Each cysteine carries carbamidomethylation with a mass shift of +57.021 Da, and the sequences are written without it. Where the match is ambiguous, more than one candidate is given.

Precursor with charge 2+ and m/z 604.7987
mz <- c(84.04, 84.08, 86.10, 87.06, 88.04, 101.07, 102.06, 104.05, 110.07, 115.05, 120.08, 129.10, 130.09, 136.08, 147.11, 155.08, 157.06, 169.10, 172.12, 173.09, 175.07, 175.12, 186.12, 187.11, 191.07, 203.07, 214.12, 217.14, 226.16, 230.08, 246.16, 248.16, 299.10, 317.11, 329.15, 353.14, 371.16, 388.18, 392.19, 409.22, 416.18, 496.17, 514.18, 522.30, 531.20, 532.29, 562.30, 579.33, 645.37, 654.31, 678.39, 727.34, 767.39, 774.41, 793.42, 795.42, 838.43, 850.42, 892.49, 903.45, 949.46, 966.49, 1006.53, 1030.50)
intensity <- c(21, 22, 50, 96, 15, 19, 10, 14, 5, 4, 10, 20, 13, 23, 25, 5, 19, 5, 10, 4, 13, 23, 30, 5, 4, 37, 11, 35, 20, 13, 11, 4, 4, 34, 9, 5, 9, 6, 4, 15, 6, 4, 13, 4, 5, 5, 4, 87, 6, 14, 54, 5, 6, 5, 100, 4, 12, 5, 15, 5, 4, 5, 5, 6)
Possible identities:
- SDNVDVGLYAR [99%]
Molecular formula: C51H81N15O19
Calculated mass: 1207.5833 Da
Mass error: -0.4 ppm
Explained intensity: 65%
Precursor neutral mass: 1207.583 Da
Order taken from the database: S1-D2
Ions assigned: y7 = 793.42, imm(N) = 87.06, y5 = 579.33, y6 = 678.39, imm(L/I) = 86.10, b2 = 203.07, b3 = 317.11, int. NV-CO = 186.12, imm(Y) = 136.08, y1 = 175.12, y3 = 409.22, y8 = 892.49, imm(D) = 88.04, int. DN = 230.08, a2 = 175.07, b5-NH3 = 514.18, int. NV = 214.12, y2 = 246.16, int. DNV = 329.15, a4 = 388.18, b4 = 416.18, y9 = 1006.53, b5 = 531.20, b3-H2O = 299.10, y5-NH3 = 562.30, y3-NH3 = 392.19, y4 = 522.30

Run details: Sample details: organism: Helicobacter pylori. Protein cleavage by trypsin.